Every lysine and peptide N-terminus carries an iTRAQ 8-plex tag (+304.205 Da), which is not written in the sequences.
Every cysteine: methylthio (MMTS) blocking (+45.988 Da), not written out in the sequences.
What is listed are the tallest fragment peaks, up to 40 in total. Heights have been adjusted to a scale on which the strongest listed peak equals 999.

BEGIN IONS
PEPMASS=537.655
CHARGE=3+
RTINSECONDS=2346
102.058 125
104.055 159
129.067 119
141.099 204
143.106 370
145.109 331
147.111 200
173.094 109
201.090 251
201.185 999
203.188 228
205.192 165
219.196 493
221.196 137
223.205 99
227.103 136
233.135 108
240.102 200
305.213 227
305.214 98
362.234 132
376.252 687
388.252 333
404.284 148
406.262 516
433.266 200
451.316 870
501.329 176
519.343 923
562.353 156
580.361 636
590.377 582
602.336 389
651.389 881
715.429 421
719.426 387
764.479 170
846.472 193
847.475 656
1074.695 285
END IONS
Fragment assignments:
ion	m/z
y1 +K	451.316
y2 +E	580.361
y3 +A	651.389
y4 +L	764.479
b1 +T	406.262
b2 +I	519.343
b3 +A	590.377
b4 +E	719.426
b5 +Q	847.475
y2-H2O	562.353
b2-H2O	501.329
tag ion	305.213
Likeliest peptide: TIAEQLAEK
Confidence: almost certain, 99%
Chemical formula: C57[13C]14H123N17[15N]2O22; Share of listed intensity explained: 46%; Bonds covered: 8 of 8; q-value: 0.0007; Protein: Probable ATP-dependent RNA helicase DDX46 (DDX46, Q7L014); Species: Homo sapiens; Neutral mass: 1609.943 Da

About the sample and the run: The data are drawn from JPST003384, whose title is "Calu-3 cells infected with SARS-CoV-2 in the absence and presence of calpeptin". Sample: Homo sapiens. Conditions of this sample: strain: Calu-3; material: cells. Protein cleavage by trypsin. The mass spectrometer used for acquisition was TripleTOF 5600.